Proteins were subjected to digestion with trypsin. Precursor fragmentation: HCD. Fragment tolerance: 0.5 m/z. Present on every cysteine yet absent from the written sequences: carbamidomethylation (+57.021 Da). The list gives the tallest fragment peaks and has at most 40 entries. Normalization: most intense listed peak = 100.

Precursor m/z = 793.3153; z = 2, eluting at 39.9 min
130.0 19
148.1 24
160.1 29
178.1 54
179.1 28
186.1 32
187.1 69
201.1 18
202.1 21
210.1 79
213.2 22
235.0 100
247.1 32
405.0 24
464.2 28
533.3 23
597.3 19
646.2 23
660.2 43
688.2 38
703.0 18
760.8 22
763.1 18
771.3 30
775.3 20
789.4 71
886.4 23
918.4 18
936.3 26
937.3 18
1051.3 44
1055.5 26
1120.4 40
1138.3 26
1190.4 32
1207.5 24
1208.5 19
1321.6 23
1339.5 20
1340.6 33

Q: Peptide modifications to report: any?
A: Modifications to report: none.

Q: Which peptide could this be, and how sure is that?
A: {"DFQCHTFDSSNVE": "confident"}

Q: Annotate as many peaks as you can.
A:
130.0	y1-H2O
148.1	y1
235.0	a2
247.1	y2
533.3	b4-H2O
660.2	a5
688.2	b5
771.3	b6-H2O
789.4	b6
918.4	b7-H2O
936.3	b7
937.3	b7 13C
1051.3	b8
1120.4	b9-H2O
1138.3	b9
1207.5	b10-H2O
1208.5	b10-H2O 13C
1321.6	b11-H2O
1339.5	b11

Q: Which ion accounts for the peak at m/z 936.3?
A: Identity of m/z 936.3: b7 - the first 7 residues (DFQCHTF), charge 1+.